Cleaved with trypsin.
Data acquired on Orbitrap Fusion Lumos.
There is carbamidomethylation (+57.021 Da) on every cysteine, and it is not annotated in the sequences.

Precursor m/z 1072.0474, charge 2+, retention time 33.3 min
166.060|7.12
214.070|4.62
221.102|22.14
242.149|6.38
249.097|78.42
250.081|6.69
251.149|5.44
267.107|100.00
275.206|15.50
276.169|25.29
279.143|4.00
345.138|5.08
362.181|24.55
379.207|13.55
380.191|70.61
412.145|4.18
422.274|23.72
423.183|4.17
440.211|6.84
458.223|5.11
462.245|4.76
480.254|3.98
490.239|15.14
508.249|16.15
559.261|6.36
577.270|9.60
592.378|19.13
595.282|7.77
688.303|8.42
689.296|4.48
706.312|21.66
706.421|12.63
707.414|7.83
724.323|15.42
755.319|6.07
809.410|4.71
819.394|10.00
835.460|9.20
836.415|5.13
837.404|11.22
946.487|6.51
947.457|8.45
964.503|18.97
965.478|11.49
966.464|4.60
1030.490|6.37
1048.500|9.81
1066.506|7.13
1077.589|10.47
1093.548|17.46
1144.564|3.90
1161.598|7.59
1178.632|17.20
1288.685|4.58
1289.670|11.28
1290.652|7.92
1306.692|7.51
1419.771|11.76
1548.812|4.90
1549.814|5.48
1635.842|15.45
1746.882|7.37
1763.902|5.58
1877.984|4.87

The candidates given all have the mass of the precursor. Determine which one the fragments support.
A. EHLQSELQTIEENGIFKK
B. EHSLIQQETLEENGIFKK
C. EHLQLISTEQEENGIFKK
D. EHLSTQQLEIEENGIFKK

Answer: A (EHLQSELQTIEENGIFKK).

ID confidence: high, 99%
What each peak is:
| m/z | ion |
|---|---|
| 267.107 | b(2) |
| 249.097 | b(2)-H2O |
| 380.191 | b(3) |
| 276.169 | int(FK) |
| 362.181 | b(3)-H2O |
| 422.274 | y(3) |
| 706.312 | b(6)-H2O |
| 592.378 | y(5) |
| 964.503 | y(8) |
| 1178.632 | y(10) |
| 508.249 | b(4) |
| 275.206 | y(2) |
| 1635.842 | y(14) |
| 724.323 | b(6) |
| 490.239 | b(4)-H2O |
| 379.207 | int(HLQ) |
| 706.421 | y(6) |
| 1419.771 | y(12) |
| 1289.670 | y(11)-NH3 |
| 837.404 | b(7) |
| 1077.589 | y(9) |
| 819.394 | b(7)-H2O |
| 1048.500 | b(9)-H2O |
| 577.270 | b(5)-H2O |
| 835.460 | y(7) |
| 947.457 | b(8)-H2O |
| 595.282 | b(5) |
| 1306.692 | y(11) |
| 1746.882 | y(15)-NH3 |
| 1066.506 | b(9) |
| 946.487 | y(8)-H2O |
| 242.149 | int(LQ) |
| 1763.902 | y(15) |
| 1549.814 | y(13) isotope |
| 251.149 | int(HL) |
| 458.223 | int(LQSE) |
| 345.138 | int(QSE) |
| 1548.812 | y(13) |
| 809.410 | a(7) |
| 1288.685 | y(11)-H2O |
| 480.254 | a(4) |